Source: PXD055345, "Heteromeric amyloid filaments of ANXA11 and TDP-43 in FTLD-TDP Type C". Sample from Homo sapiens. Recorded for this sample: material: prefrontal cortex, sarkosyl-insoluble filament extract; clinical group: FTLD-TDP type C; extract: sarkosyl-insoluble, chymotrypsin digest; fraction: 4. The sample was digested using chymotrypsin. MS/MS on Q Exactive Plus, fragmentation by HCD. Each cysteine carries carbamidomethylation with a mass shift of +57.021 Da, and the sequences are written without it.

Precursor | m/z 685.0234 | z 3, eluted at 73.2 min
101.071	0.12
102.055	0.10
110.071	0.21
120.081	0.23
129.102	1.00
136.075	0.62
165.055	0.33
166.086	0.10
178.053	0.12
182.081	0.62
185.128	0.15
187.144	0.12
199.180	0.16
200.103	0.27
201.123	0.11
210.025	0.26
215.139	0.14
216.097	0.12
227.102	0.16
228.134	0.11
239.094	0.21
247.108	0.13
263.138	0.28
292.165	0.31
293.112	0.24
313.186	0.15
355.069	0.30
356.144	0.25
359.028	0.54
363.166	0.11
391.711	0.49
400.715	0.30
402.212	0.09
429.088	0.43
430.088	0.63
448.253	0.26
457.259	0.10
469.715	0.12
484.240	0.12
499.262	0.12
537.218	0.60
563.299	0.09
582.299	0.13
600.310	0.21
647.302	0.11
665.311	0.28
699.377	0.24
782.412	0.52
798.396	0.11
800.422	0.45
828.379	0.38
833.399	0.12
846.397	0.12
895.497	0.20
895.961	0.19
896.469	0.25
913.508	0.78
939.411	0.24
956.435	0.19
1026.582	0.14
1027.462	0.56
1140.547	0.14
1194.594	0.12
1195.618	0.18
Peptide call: KNAGQTVTIIAQYKPEEY 0.99
PTMs: none
Error: -2.1 ppm
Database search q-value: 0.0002
Organism: Homo sapiens
Precursor neutral mass: 2052.048 Da
Order taken from the database: K1-Q5, P15-E17
Identified fragments:
101.071,immonium Q
102.055,immonium E
136.075,immonium Y
182.081,y1
185.128,internal-IA
187.144,internal-TI-28
200.103,internal-AQ
201.123,internal-TV
215.139,internal-TI
227.102,internal-PE
292.165,internal-YK
293.112,y2-18
313.186,internal-IAQ
356.144,internal-PEE
363.166,internal-AQY
391.711,b8-18^2+
400.715,b8^2+
448.253,b9-18^2+
457.259,b9^2+
469.715,y7-18^2+
484.240,internal-KPEE
499.262,b5
537.218,y4
582.299,b6-18
600.310,b6
647.302,y5-18
665.311,y5
699.377,b7
782.412,b8-18
800.422,b8
828.379,y6
895.497,b9-18
913.508,b9
939.411,y7-17
956.435,y7
1026.582,b10
1027.462,y8
1140.547,y9